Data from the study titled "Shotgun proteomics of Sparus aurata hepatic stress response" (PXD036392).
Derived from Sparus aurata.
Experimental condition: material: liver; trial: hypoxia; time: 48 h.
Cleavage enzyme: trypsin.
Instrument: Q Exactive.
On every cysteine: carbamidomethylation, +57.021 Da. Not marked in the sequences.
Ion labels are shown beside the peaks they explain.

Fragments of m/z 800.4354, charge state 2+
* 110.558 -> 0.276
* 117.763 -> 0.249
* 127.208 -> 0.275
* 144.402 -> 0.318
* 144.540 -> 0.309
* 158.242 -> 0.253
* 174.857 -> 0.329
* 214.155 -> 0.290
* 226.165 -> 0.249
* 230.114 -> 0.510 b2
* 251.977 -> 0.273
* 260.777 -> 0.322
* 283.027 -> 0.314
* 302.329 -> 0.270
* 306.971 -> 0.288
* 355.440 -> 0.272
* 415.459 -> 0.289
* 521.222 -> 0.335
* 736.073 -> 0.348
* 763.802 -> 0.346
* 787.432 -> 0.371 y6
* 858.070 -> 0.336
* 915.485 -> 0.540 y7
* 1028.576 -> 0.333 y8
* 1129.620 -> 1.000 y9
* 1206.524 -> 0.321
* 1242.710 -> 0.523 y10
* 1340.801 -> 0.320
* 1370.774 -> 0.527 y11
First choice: TQQITLQEQEIIR
Assignment confidence: near certain, 99%
Other contenders: none close
PTMs: none; Formula: C68H118N20O24; Theoretical neutral mass: 1598.8628 Da; Mass error: -4.1 ppm; Explained intensity: 37%; Cleavages seen: 6 of 12; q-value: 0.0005; Source protein: Flotillin (FLOT1, A0A671YMV4); Position in protein: 298-310; Taxon: Sparus aurata; Order not shown by the fragments: T1-Q2, E8-R13